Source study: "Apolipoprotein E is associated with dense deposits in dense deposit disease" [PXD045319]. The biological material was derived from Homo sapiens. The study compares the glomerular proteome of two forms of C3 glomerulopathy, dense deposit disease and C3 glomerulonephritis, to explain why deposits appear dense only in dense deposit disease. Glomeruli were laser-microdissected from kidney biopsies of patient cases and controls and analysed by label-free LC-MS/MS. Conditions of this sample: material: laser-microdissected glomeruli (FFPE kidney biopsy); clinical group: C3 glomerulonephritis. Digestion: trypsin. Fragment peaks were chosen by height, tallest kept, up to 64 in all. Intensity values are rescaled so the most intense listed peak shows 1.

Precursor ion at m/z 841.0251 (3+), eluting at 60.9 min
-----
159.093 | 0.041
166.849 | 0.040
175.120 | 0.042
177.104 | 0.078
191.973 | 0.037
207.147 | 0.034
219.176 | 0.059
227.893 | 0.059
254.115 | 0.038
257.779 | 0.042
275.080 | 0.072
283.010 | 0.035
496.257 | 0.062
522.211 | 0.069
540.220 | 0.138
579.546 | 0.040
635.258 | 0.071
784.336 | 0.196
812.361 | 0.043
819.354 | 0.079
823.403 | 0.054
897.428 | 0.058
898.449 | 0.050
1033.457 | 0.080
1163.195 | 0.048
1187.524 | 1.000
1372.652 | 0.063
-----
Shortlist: {"(cam)-FSTM(ox)PFLYC(cam)NPGDVC(cam)YYASR": "40%"}
Peak labels: 175.120 is y1+, 496.257 is y4+, 819.354 is y6+, 1033.457 is y8+, 1187.524 is y10+, 540.220 is b4+, 784.336 is b6+, 897.428 is b7+, 522.211 is b4-H2O+, 177.104 is a1+